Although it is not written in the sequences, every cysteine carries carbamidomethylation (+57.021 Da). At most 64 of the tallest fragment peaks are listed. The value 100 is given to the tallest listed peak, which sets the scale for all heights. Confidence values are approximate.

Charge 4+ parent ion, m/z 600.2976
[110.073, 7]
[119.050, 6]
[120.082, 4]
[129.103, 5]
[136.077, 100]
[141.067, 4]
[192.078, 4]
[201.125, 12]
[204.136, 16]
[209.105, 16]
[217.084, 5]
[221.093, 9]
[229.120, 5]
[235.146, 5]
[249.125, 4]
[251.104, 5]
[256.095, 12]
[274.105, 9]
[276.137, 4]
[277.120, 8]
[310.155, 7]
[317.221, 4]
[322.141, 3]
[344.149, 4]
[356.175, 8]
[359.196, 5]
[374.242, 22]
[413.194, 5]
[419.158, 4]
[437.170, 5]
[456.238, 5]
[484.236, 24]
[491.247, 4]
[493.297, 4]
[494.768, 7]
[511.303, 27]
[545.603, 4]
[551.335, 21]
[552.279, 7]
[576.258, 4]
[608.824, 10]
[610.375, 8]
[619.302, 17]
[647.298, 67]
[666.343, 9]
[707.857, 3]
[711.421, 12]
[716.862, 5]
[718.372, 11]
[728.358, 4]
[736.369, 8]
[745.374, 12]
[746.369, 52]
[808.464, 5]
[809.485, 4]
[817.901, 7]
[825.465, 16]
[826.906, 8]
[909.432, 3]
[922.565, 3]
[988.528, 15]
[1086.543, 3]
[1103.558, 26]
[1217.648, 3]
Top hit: AHFGAYVYGTDIDYNTVHGLGK - 0.99
Modified residues: none | Molecular formula: C110H156N28O33 | Error: +9.3 ppm | Explained intensity: 85% | Cleavages seen: 19 of 21 | Species: Homo sapiens | Measured neutral mass: 2397.161 Da | Stretches of unproven order: A1-H2, G21-K22
Fragment annotation: 110.07 = H immonium | 120.08 = F immonium | 129.10 = y1-H2O+ | 136.08 = Y immonium | 201.13 = int TV | 204.14 = y2+ | 209.11 = b2+ | 217.08 = int TD | 221.09 = int YG | 229.12 = int DI | 256.10 = int GTD-H2O | 274.11 = int GTD | 276.14 = int FGA | 317.22 = y3+ | 322.14 = int YGT | 344.15 = int DID | 356.18 = b3+ | 374.24 = y4+ | 413.19 = b4+ | 437.17 = int YGTD | 456.24 = a5+ | 484.24 = b5+ | 494.77 = y9++ | 511.30 = y5+ | 552.28 = y10++ | 608.82 = y11++ | 610.38 = y6+ | 619.30 = a6+ | 647.30 = b6+ | 666.34 = y12++ | 707.86 = y13-H2O++ | 711.42 = y7+ | 716.86 = y13++ | 718.37 = a7+ | 728.36 = b7-H2O+ | 736.37 = y14-H2O++ | 745.37 = y14++ | 746.37 = b7+ | 817.90 = y15-H2O++ | 825.47 = y8+ | 826.91 = y15++ | 909.43 = b8+ | 988.53 = y9+ | 1103.56 = y10+

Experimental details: Species of origin: Homo sapiens. Fragmentation method: HCD.